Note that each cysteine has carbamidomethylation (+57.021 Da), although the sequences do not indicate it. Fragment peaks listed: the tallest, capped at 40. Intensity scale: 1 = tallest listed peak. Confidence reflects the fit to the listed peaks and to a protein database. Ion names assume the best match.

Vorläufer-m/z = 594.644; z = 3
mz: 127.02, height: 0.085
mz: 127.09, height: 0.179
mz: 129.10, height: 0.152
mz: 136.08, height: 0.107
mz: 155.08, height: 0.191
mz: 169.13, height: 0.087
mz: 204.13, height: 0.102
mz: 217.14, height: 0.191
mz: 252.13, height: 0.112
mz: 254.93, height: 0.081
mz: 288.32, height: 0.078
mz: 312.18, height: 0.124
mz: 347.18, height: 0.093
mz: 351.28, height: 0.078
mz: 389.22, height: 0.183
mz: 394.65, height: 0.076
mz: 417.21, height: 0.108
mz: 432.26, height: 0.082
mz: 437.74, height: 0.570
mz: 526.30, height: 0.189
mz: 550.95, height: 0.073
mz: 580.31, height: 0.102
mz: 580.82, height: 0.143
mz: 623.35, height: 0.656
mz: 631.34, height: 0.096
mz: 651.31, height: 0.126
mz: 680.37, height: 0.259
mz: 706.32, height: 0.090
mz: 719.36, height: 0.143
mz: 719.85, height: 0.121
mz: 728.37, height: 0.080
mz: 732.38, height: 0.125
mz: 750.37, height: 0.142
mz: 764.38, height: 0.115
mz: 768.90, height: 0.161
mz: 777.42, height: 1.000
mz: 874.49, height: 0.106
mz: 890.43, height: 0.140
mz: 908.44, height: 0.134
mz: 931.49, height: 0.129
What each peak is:
204.13 → y2 +GK
526.30 → y6
623.35 → y7 +P
312.18 → y7^2
680.37 → y8 +G
777.42 → y9 +P
389.22 → y9^2
874.49 → y10 +P
437.74 → y10^2
931.49 → y11 +G
651.31 → b8
764.38 → b9 +I
908.44 → b11 +SG
129.10 → y1-H2O
890.43 → b11-H2O
127.09 → int(GP-CO)
155.08 → int(GP)
252.13 → int(GPP)
Best candidate: TGPPGPSGISGPPGPPGPAGK
Confidence in the match: 0.90
Mods: none; Formula: C79H124N22O25; Calculated mass: 1780.9108 Da; Observed mass: 1780.910 Da

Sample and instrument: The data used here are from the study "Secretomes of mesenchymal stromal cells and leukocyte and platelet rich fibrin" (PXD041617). This sample is of Homo sapiens origin. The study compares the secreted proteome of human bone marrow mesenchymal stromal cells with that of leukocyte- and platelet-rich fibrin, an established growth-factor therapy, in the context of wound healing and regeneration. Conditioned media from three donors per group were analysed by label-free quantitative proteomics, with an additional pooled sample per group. Sample conditions: material: L-PRF conditioned medium; extract: conditioned medium, 3 kDa ultrafiltration. Enzyme: trypsin. Instrument and fragmentation method: LTQ Orbitrap Elite, HCD.